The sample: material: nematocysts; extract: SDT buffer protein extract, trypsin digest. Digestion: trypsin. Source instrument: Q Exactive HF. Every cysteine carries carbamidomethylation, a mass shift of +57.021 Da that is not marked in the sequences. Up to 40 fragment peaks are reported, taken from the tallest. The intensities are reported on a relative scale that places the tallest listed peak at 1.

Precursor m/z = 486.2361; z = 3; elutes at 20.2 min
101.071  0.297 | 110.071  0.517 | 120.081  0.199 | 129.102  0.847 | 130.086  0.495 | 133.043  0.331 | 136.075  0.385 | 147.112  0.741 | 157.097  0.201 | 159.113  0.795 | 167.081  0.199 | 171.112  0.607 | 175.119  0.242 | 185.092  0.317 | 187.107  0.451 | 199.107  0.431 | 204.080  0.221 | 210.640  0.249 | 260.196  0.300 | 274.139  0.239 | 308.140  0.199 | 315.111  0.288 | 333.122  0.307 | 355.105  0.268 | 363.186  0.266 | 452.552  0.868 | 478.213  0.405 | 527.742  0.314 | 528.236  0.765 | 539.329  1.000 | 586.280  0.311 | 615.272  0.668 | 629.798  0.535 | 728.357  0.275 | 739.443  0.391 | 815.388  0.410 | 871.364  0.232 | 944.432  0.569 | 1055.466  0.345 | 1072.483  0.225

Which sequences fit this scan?
TPSVQESLHDSEK - secure, 99%

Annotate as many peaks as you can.
Q immonium 101.071
H immonium 110.071
y(1)-H2O 129.102
y(1)-NH3 130.086
y(1) 147.112
int(PS-CO) 157.097
int(SV-CO) 159.113
int(PS-H2O) 167.081
a(2) 171.112
int(PS) 185.092
int(SV) 187.107
b(2) 199.107
y(5)²⁺ 308.140
y(3) 363.186
y(12)³⁺ 452.552
y(4) 478.213
y(9)-H2O²⁺ 527.742
y(9)-NH3²⁺ 528.236
y(10)²⁺ 586.280
y(5) 615.272
y(11)²⁺ 629.798
y(6) 728.357
y(7) 815.388
y(8) 944.432
y(9)-NH3 1055.466
y(9) 1072.483